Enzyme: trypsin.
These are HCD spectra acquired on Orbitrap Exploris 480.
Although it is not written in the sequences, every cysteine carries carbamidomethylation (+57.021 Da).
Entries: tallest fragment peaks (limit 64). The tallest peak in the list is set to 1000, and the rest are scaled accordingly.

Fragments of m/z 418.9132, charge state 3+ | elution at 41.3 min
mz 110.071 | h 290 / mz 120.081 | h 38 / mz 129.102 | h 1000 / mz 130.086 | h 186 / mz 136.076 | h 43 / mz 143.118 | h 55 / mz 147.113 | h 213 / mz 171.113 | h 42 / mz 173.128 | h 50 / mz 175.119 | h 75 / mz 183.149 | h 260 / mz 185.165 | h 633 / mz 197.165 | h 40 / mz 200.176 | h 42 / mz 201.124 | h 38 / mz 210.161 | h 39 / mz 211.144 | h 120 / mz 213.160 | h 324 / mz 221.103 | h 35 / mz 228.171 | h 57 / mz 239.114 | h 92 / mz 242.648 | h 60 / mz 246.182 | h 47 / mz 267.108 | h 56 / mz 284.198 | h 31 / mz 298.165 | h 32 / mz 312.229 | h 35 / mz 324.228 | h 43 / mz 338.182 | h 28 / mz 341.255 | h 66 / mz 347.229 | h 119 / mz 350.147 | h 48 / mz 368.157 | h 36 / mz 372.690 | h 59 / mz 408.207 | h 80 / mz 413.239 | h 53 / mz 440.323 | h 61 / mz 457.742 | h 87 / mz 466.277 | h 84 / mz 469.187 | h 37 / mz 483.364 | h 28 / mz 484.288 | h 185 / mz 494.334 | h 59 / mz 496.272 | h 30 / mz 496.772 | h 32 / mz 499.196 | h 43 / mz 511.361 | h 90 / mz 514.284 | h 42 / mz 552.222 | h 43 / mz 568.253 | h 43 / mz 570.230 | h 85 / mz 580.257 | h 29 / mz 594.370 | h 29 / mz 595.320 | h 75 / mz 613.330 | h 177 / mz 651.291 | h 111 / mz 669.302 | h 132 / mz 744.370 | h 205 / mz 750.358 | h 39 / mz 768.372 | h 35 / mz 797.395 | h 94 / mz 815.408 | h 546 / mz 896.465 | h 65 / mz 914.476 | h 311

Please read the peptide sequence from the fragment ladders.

For precursor m/z 418.9132 and charge 3+: neutral mass 1253.718 Da.

In the y series, reading runs from the C-terminus and begins at water plus a proton (19.018):
y1 147.113: +128.095 = K
y2 246.182: +99.069 = V
y3 347.229: +101.047 = T
y4 484.288: +137.059 = H
y5 613.330: +129.042 = E
y6 744.370: +131.040 = M
y7 815.408: +71.038 = A
y8 914.476: +99.068 = V
Remainder from the last y ion to MH+: 340.25 = a stretch of undetermined residues

We read the b series from the N-terminus, starting from a proton (1.007):
b2 228.171: +227.164 = a gap, perhaps K + V
b3 341.255: +113.084 = L/I
b4 440.323: +99.068 = V
b5 511.361: +71.038 = A

Result: <227.164>LVAMEHTVK, incomplete where a mass is shown. Leu and Ile weigh the same, so both are written L.

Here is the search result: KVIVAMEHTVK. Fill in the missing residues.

227.164 = KV (calculated 227.163)
Total: 1253.717 Da calculated, 1253.718 Da from the precursor.

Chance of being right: 99%
Interpreted peaks: y1-H2O 129.102, internal VI-CO 185.165, y7 815.408, internal VI 213.160, y8 914.476, H immonium 110.071, y1 147.113, y6 744.370, y1-NH3 130.086, y4 484.288, y5 613.330, b2-NH3 211.144, y3 347.229, y7-H2O 797.395, internal HT 239.114, b5 511.361, y8 2+ 457.742, y4-H2O 466.277, y7 2+ 408.207, y5-H2O 595.320, b3 341.255, y8-H2O 896.465, b4 440.323, y4 2+ 242.648, y6 2+ 372.690, b5-NH3 494.334, b2 228.171, internal EH 267.108, internal VA-CO 143.118, p-NH3 3+ 413.239, internal TV-CO 173.128, internal EHT-H2O 350.147, y2 246.182, internal MEHT 499.196, b3-NH3 324.228, y9 2+ 514.284, a2 200.176, internal VA 171.113, b2-H2O 210.161, internal TV 201.124, internal AMEH 469.187, internal EHT 368.157, internal HT-H2O 221.103, internal VIV 312.229, b9-H2O 2+ M+1 496.772, y5-H2O 2+ 298.165, internal IVA 284.198, b9-H2O 2+ 496.272, internal HTV 338.182, a5 483.364